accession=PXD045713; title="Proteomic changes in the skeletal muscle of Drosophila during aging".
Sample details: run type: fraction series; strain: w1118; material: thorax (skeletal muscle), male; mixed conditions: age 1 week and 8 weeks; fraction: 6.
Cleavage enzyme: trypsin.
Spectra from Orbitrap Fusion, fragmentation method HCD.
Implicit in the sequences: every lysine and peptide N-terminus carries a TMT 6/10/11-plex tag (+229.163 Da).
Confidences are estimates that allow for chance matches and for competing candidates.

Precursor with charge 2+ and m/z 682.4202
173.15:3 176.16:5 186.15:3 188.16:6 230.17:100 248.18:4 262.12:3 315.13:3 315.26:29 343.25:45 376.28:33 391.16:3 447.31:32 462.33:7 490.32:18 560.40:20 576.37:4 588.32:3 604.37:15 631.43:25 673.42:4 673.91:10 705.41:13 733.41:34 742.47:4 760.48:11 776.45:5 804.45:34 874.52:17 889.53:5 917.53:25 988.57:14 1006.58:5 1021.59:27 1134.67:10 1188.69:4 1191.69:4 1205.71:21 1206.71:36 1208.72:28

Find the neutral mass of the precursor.
Mass (neutral) 1362.826 Da, computed as (m/z − 1.00728) × 2.

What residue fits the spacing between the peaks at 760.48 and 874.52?
It works out to 114.04, which fits asparagine (N) (residue mass 114.04).

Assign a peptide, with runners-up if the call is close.
LFNEALAK
Probability correct: 0.99
Alternative assignments: none

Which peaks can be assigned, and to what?
m/z 230.17: whole tag
m/z 262.12: internal FN
m/z 315.13: internal NEA
m/z 315.26: a1
m/z 343.25: b1
m/z 376.28: y1
m/z 391.16: internal FNE
m/z 447.31: y2
m/z 462.33: a2
m/z 490.32: b2
m/z 560.40: y3
m/z 576.37: a3
m/z 604.37: b3
m/z 631.43: y4
m/z 673.42: prec-H2O²⁺
m/z 673.91: prec-NH3²⁺
m/z 705.41: a4
m/z 733.41: b4
m/z 742.47: y5-H2O
m/z 760.48: y5
m/z 776.45: a5
m/z 804.45: b5
m/z 874.52: y6
m/z 889.53: a6
m/z 917.53: b6
m/z 988.57: b7
m/z 1021.59: y7